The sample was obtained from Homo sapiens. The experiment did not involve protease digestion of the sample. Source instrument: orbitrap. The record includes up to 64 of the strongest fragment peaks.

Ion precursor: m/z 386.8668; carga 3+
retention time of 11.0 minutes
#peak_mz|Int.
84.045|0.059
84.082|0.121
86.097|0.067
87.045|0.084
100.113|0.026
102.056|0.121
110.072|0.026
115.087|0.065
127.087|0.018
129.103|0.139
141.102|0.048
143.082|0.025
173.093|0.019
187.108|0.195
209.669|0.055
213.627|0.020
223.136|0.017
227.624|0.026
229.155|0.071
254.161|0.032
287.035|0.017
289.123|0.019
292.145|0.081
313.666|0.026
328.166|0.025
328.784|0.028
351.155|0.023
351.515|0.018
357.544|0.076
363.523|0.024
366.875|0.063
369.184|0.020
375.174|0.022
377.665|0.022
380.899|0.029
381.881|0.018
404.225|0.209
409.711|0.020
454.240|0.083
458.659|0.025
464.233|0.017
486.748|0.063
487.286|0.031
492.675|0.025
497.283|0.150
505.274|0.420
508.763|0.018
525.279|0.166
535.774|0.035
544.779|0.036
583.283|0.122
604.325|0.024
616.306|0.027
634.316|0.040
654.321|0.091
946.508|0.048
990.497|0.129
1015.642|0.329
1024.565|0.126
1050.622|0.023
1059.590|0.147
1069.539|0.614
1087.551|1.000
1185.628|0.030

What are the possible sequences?
APREAETSRAA (0.99)

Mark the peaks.
1087.551 -> y10; 1069.539 -> b10; 505.274 -> y5; 404.225 -> y4; 525.279 -> b5; 497.283 -> a5; 990.497 -> y9; 583.283 -> internal-PREAE; 102.056 -> E immonium; 654.321 -> b6; 454.240 -> b4; 486.748 -> y9-H2O++; 84.045 -> E-H2O immonium; 141.102 -> a2; 634.316 -> y6; 254.161 -> internal-PR; 616.306 -> y6-H2O; 227.624 -> b4++; 143.082 -> y2-H2O; 369.184 -> b7-H2O++

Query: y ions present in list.
y4, y5, y6, y9 and y10.

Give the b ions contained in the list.
b4, b5, b6 and b10.